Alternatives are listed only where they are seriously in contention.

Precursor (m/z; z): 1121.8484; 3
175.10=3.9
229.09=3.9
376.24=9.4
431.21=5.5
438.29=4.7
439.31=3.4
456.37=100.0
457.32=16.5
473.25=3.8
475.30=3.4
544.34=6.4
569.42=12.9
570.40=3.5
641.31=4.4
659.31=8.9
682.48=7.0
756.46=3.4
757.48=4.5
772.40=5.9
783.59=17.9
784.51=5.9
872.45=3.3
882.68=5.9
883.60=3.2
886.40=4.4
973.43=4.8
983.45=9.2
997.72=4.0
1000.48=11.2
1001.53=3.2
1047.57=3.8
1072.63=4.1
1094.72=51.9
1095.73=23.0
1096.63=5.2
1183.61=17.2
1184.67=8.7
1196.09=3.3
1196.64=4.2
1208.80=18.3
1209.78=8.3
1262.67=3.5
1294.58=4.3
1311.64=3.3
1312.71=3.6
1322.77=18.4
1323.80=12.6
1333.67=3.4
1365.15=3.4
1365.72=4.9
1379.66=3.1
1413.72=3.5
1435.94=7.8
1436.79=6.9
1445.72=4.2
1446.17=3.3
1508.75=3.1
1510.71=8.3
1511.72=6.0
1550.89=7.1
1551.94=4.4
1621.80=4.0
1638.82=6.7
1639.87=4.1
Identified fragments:
438.29,y_4
757.48,y_7 +FGD
872.45,y_8 +D
973.43,y_9 +T
1183.61,y_11 +PI
1413.72,y_13 +TE
1510.71,y_14 +P
1365.15,y_25^2+
229.09,b_2 +ID
376.24,b_3 +F
475.30,b_4 +V
1196.09,b_21^2+
1294.58,y_12-18
1184.67,y_11 iso1
1511.72,y_14 iso1
Leading candidate: IDFVC(+57.02)SGITSNHEFVM(+15.99)PTEPITDFGDSGFK, 90%
Mods: carbamidomethylation on C5 and oxidation on M16 | Molecular formula: C149H219N35O50S2 | Calculated monoisotopic mass: 3362.5111 Da | Explained intensity: 16% | Bonds covered: 11 of 29 | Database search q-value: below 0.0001 | Protein match: Uncharacterized protein (Nmar_0478, A9A188) | Observed mass: 3362.523 Da

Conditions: Species sampled: Nitrosopumilus maritimus SCM1. Sample details: strain: SCM1; material: whole cells; medium: trace metal clean medium with 1 mM ammonia. The peptides come from proteins digested with trypsin. Instrument = Orbitrap Fusion. Low-resolution MS/MS; allow 0.5 m/z on fragment masses.